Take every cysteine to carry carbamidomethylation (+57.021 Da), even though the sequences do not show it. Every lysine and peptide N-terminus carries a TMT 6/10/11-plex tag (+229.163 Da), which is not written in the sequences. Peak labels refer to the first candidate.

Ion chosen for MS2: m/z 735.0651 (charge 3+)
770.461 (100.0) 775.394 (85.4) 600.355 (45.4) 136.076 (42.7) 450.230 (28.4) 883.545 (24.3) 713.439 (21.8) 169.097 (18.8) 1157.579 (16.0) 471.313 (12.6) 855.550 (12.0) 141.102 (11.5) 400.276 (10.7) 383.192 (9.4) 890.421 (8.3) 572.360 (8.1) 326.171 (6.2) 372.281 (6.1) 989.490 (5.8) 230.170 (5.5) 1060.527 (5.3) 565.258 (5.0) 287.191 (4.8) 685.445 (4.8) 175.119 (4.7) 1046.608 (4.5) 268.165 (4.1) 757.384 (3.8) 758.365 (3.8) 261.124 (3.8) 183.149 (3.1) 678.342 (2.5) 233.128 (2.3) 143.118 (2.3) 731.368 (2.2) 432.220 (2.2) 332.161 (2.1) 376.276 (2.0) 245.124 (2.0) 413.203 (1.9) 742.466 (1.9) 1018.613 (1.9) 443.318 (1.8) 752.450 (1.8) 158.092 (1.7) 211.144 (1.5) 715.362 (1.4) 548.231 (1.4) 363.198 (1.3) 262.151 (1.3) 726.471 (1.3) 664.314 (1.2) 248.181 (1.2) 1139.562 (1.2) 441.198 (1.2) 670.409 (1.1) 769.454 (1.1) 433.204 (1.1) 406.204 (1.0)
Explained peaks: 136.076 [immonium Y] | 141.102 [internal-PA-CO] | 158.092 [y1-NH3] | 169.097 [internal-PA] | 175.119 [y1] | 183.149 [internal-PL-CO] | 211.144 [internal-PL] | 230.170 [intact tag] | 233.128 [internal-YP-CO] | 245.124 [y2-NH3] | 261.124 [internal-YP] | 262.151 [y2] | 268.165 [internal-PAV] | 287.191 [b1] | 326.171 [internal-DPL] | 332.161 [internal-YPA] | 363.198 [y3] | 372.281 [a2] | 383.192 [internal-PAVD] | 400.276 [b2] | 413.203 [internal-PLDS] | 432.220 [y4-H2O] | 433.204 [y4-NH3] | 441.198 [internal-DPLD] | 443.318 [a3] | 450.230 [y4] | 471.313 [b3] | 548.231 [y5-NH3] | 565.258 [y5] | 572.360 [a4] | 600.355 [b4] | 678.342 [y6] | 685.445 [a5] | 713.439 [b5] | 742.466 [a6] | 752.450 [b6-H2O] | 757.384 [y7-H2O] | 758.365 [y7-NH3] | 770.461 [b6] | 775.394 [y7] | 855.550 [a7] | 883.545 [b7] | 890.421 [y8] | 989.490 [y9] | 1018.613 [a8] | 1046.608 [b8] | 1060.527 [y10] | 1139.562 [y11-H2O] | 1157.579 [y11]
Top candidate: GIAELGIYPAVDPLDSTSR
ID confidence: 0.99
Competing matches: -
PTMs: only the fixed ones
Chemical formula: C95[13C]4H160N23[15N]O32
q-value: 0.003
Order taken from the database: none

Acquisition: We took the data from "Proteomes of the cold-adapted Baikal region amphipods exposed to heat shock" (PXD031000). Experimental condition: organism: Eulimnogammarus verrucosus; material: whole body; mixed conditions: heat shock (24.6 °C, 24 h), control 6 °C before and after exposition, pooled reference. For digestion, trypsin was used. Measured on Q Exactive. The peak lists were processed by MaxQuant, which moves fragments of known charge to their 1+ m/z.